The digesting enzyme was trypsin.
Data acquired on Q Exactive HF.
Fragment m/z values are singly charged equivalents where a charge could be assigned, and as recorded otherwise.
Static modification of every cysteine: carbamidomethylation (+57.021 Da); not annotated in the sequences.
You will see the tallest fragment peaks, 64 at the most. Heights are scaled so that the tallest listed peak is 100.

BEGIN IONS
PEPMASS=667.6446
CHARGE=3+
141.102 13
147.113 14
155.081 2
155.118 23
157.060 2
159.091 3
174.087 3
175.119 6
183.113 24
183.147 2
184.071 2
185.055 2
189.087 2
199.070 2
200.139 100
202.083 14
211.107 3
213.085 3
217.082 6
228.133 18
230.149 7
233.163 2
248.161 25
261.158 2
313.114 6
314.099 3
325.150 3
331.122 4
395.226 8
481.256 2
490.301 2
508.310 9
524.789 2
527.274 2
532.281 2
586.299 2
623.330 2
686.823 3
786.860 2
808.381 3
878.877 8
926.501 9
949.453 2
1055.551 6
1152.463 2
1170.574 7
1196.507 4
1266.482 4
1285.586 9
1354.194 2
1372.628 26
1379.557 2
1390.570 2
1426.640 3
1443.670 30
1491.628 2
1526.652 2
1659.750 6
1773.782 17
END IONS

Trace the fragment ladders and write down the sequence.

Precursor m/z = 667.6446, charge = 3+, neutral mass = 1999.912 Da.

y series, read from the C-terminus, beginning at water plus a proton (19.018):
y1 147.113: +128.095 = K
y2 248.161: +101.048 = T
y3 395.226: +147.065 = F
y4 508.310: +113.084 = L/I
y5 623.330: +115.020 = D
y7 926.501: +303.171 = a gap (could be F + R, in either order)
y8 1055.551: +129.050 = E
y9 1170.574: +115.023 = D
y10 1285.586: +115.012 = D
y11 1372.628: +87.042 = S
y12 1443.670: +71.042 = A
y14 1659.750: +216.080 = a gap (could be D + T, or E + S, in either order)
y15 1773.782: +114.032 = N
The last y ion falls 227.14 short of MH+, which corresponds to a gap (could be A + R, or L/I + N, or Q + V, in either order)

What the steps support is <227.14>N<216.080>ASDDE<303.171>DLFTK; they leave the rest open. Read L as L or I.

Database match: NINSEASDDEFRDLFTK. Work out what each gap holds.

227.14 Da is NI, whose residues add up to 227.127.
216.080 Da is SE, whose residues add up to 216.075.
303.171 Da is FR, whose residues add up to 303.170.
The peptide's calculated mass is 1999.912 Da.

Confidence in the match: 99%
Marked peaks:
y1	147.113
int NS-CO	174.087
int NS-H2O	184.071
int SE-CO	189.087
int SE-H2O	199.070
a2	200.139
int NS	202.083
b2-NH3	211.107
int SE	217.082
b2	228.133
y2-H2O	230.149
int LF-CO	233.163
y2	248.161
int LF	261.158
int NSE-H2O	313.114
b3-NH3	325.150
int NSE	331.122
y3	395.226
y4-H2O	490.301
y4	508.310
y5	623.330
y11²⁺	686.823
y13²⁺	786.860
y15-NH3²⁺	878.877
y7	926.501
y8	1055.551
y9	1170.574
y10	1285.586
y11	1372.628
y12-NH3	1426.640
y12	1443.670
y14	1659.750
y15	1773.782